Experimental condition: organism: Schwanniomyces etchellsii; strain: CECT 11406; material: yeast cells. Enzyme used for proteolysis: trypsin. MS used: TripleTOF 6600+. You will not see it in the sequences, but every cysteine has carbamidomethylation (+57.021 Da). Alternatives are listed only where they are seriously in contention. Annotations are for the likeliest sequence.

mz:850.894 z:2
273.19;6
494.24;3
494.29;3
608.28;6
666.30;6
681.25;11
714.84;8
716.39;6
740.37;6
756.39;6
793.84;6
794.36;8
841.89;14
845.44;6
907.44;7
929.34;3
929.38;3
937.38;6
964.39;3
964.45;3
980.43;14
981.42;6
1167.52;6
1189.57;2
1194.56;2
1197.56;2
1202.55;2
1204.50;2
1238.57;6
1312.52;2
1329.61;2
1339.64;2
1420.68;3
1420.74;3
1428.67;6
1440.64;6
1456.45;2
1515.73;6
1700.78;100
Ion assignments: b6 (608.28), y11++ (666.30), y6 (681.25), y12++ (714.84), precursor-H2O++ (841.89), b8 (907.44), y8 (980.43), y10 (1194.56), y12 (1428.67), y13 (1515.73), precursor (1700.78)
Best hit: GQSPHTLWIGCSDSR
ID confidence: 99%
PTMs: only the fixed ones
Calculated mass: 1699.7737 Da
Matched intensity: 62%
Bonds covered: 8 of 14
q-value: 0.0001
Measured neutral mass: 1699.773 Da
Stretches of unproven order: G1-Q2, G10-R15